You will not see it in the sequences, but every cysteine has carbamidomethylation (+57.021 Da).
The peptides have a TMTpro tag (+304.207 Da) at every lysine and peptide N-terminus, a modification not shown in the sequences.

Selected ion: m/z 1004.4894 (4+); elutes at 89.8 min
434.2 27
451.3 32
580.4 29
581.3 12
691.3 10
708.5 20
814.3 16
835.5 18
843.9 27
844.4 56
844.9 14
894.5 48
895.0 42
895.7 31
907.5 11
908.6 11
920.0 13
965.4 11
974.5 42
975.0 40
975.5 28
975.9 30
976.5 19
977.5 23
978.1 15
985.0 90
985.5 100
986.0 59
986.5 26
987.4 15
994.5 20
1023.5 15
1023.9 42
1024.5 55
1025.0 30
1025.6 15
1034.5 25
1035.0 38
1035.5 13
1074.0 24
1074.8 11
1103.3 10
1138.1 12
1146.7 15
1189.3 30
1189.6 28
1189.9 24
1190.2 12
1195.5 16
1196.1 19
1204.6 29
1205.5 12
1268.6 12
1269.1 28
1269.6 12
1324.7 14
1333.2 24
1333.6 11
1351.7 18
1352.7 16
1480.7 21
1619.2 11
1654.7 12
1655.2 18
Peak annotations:
434.2: b1
451.3: y1
580.4: y2
581.3: y2 13C
691.3: b3
708.5: y3
843.9: y13^2
894.5: y14^2
907.5: b5
908.6: y5
965.4: y15-H2O^2
974.5: y15^2
985.0: b14^2
994.5: b6
1023.5: y6
1023.9: y16^2
1035.0: b15^2
1074.0: y17^2
1195.5: y19^2
1204.6: b8
1205.5: b8 13C
1269.1: y20^2
1333.6: b9-H2O
1351.7: b9
1352.7: b9 13C
1619.2: b26^2
Proposed sequence: EPCTDSPLFQFDQVVCTPHLGASTDEAQEK
Probability: 0.99
Monoisotopic mass: 4013.9272 Da
Precursor mass error: +0.3 ppm
Cleavages seen: 19 of 29
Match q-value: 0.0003
Order not shown by the fragments: P2-C3, T4-D5, P7-L8, D12-Q13, P18-T24

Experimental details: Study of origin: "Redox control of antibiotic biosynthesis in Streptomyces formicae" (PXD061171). Species sampled: Streptomyces formicae. The sample: material: whole-cell biomass; medium: SFM agar; time: 5 days growth. Cleaved with trypsin. The peptide ions were fragmented by CID; the mass spectrometer was Orbitrap Eclipse. Expect fragment mass errors of up to 0.5 m/z.